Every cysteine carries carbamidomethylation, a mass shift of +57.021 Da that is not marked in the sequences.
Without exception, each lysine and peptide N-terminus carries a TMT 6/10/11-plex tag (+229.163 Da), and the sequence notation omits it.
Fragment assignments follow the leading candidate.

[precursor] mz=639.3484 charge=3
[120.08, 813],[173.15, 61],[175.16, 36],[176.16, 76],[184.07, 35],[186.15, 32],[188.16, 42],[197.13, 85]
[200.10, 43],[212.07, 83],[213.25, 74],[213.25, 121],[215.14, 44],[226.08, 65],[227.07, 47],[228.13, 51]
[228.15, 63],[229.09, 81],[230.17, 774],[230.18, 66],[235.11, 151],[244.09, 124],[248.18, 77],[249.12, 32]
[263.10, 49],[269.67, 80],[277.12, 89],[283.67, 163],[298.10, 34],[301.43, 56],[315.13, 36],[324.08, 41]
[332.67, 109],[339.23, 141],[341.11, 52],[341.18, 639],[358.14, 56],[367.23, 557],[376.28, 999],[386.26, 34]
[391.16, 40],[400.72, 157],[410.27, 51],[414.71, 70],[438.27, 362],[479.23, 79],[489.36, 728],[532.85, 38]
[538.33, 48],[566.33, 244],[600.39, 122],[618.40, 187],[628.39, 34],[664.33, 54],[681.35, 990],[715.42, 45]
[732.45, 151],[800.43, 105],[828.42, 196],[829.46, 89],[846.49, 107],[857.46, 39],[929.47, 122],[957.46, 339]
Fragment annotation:
120.08  imm(F)
200.10  internal AQ
228.13  internal LN
229.09  internal NN
230.17  intact tag
235.11  internal DF-CO
244.09  internal QD
249.12  internal FE-CO
263.10  internal DF
277.12  internal FE
283.67  b3 2+
315.13  internal AQD
332.67  b4-NH3 2+
339.23  a1
341.18  b4 2+
358.14  internal NNE
367.23  b1
376.28  y1
391.16  internal QDF
410.27  a2
414.71  b5 2+
438.27  b2
479.23  b6 2+
489.36  y2
538.33  a3
566.33  b3
600.39  y3-H2O
618.40  y3
664.33  b4-NH3
681.35  b4
715.42  y4-NH3
732.45  y4
800.43  a5
828.42  b5
829.46  y5-NH3
846.49  y5
929.47  a6
957.46  b6
Call: HAQDFELNNELK (confident, 99%)
Modifications: only the fixed ones
Chemical formula: C79[13C]8H136N20[15N]2O26
Calculated mass: 1915.0205 Da
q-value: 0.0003
Order taken from the database: none

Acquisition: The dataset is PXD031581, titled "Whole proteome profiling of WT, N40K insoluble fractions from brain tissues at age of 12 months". Organism of origin: Mus musculus. Sample conditions: run type: fraction series; material: hippocampus; time: 12 months of age; extract: RIPA-insoluble fraction (8 M urea, 2% SDS); tmt mix: wild type and N40K transgenic; fraction: 34. Digest: trypsin. Spectra were acquired by HCD fragmentation; the instrument was Q Exactive HF.